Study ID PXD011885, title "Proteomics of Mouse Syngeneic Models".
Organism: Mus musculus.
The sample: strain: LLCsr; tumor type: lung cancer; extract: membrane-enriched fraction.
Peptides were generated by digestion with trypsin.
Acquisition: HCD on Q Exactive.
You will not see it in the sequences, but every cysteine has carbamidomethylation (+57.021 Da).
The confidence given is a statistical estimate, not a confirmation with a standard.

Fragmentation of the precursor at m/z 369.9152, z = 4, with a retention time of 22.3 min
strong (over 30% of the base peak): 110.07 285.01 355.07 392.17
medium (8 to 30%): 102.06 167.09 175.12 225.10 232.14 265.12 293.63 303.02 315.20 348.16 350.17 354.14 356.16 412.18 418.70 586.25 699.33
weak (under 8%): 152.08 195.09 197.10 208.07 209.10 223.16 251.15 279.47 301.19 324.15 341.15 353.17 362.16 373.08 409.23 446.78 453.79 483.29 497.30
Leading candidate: SHESEAHLGHCGR (0.99)
Modified residues: only the fixed ones
Monoisotopic mass: 1475.6324 Da
Explained intensity: 54%
From protein: SUN domain-containing protein 1 (Sun1, Q9D666)
Species: Mus musculus
Measured neutral mass: 1475.632 Da
Peak annotations: Imm-E (102.06); Imm-H (110.07); internal-GH-CO (167.09); y1 (175.12); internal-GH (195.09); a2 (197.10); internal-AH (209.10); internal-HL-CO (223.16); b2 (225.10); y2 (232.14); internal-HL (251.15); y4++ (265.12); y7+++ (279.47); y5++ (293.63); y12++++ (348.16); y6++ (350.17); b3 (354.14); y3 (392.17); y7++ (418.70); y5 (586.25); y6 (699.33)